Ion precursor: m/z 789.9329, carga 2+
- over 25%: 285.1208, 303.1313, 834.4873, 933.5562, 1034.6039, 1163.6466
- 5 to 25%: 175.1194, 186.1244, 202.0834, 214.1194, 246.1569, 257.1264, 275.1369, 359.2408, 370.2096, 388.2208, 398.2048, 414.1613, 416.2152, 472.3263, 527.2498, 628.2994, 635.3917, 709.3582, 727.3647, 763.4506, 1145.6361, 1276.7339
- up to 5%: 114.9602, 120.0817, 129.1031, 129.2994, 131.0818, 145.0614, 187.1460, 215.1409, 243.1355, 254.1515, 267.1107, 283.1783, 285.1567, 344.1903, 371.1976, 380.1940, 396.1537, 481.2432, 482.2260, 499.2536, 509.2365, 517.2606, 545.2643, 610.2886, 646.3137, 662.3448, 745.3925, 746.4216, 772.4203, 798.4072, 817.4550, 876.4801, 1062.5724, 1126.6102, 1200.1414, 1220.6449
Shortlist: {"SGGTIETVAQYLLAR": 0.99}
Mods: none
Chemical formula: C69H115N19O23
Mass error: +6.3 ppm
Cleavages seen: 14 of 14
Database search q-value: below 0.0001
Organism: Nitratidesulfovibrio vulgaris
Measured neutral mass: 1577.851 Da
Stretches of unproven order: none
Interpreted peaks: b2+ at 145.06, y1+ at 175.12, internal TI-CO at 187.15, b3+ at 202.08, internal TI at 215.14, internal IE at 243.14, y2+ at 246.16, a4+ at 275.14, b4-H2O+ at 285.12, b4+ at 303.13, y3+ at 359.24, a5+ at 388.22, b5-H2O+ at 398.20, b5+ at 416.22, y4+ at 472.33, a6+ at 517.26, b6-H2O+ at 527.25, b6+ at 545.26, b7-H2O+ at 628.30, y5+ at 635.39, b7+ at 646.31, b8-H2O+ at 727.36, y14++ at 746.42, y6+ at 763.45, b9-H2O+ at 798.41, y7-NH3+ at 817.46, y7+ at 834.49, y8+ at 933.56, y9+ at 1034.60, y10-H2O+ at 1145.64, y10+ at 1163.65, y11+ at 1276.73

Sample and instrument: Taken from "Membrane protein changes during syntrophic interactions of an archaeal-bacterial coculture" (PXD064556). The study covers Nitratidesulfovibrio vulgaris str. Hildenborough and Methanococcus maripaludis S2. Stationary-phase cells pelleted, washed, sonicated in Tris; 100 µg protein reduced, alkylated and trypsin-digested by protein aggregation capture; peptides analysed by EASY nanoLC1000 with Orbitrap Exploris 480 MS/MS, label-free. Experimental condition: material: whole cells; medium: CCMA medium, anaerobic, 37 °C; time: stationary phase. The digestion used trypsin. Instrument: Orbitrap Exploris 480, HCD.